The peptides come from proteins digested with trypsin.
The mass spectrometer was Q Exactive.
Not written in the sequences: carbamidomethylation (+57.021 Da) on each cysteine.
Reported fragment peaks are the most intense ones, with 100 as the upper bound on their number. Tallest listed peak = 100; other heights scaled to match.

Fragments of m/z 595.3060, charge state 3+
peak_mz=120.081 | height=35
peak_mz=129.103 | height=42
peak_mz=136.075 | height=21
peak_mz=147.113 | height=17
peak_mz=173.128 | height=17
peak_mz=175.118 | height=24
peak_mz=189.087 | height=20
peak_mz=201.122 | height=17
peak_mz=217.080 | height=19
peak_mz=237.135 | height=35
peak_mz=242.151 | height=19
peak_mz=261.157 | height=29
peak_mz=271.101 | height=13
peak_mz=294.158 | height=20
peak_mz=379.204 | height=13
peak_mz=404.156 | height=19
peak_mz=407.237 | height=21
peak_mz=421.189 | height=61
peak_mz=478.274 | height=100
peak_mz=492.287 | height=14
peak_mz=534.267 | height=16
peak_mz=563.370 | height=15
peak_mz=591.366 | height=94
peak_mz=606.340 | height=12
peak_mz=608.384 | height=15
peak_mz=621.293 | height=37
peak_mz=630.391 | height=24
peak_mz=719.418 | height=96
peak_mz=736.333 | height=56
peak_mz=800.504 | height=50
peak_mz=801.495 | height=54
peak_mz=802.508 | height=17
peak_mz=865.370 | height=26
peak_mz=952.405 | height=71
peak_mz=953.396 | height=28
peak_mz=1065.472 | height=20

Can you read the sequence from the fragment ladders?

Precursor record: m/z 595.3060 | charge 3+ | neutral mass 1782.896 Da.

The y ladder begins at 19.018 (water plus a proton) and is read from the C-terminus:
y1 147.113: +128.095 = K
y2 261.157: +114.044 = N
y3 421.189: +160.032 = C(+57.02)
y4 534.267: +113.078 = L/I
y5 621.293: +87.026 = S
y6 736.333: +115.040 = D
y7 865.370: +129.037 = E
y8 952.405: +87.035 = S
y9 1065.472: +113.067 = L/I
The last y ion falls 718.43 short of MH+, which corresponds to an unresolved gap

b series read N-terminus first; origin at a proton (1.007):
b2 237.135: +236.128 = a gap that fits H + V (order open)
b3 294.158: +57.023 = G
b4 407.237: +113.079 = L/I
b5 478.274: +71.037 = A
b6 591.366: +113.092 = L/I
b7 719.418: +128.052 = Q

Combined: <gap 236.128>GLALQLSEDSLCNK. These steps give only the mass of each gap. Leu and Ile weigh the same, so both are written L.

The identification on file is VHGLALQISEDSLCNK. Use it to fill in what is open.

Gap 236.128 -> VH (236.127)
Total: 1782.893 Da calculated, 1782.896 Da from the precursor.

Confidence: 0.99
Assigned peaks: y1-H2O+ 129.103 | y1+ 147.113 | IS-CO internal 173.128 | SE-CO internal 189.087 | IS internal 201.122 | SE internal 217.080 | b2+ 237.135 | LQ internal 242.151 | y2+ 261.157 | b3+ 294.158 | y3-NH3+ 404.156 | b4+ 407.237 | y3+ 421.189 | b5+ 478.274 | y4+ 534.267 | a6+ 563.370 | b6+ 591.366 | y5+ 621.293 | b7+ 719.418 | y6+ 736.333 | y7+ 865.370 | y8+ 952.405 | y9+ 1065.472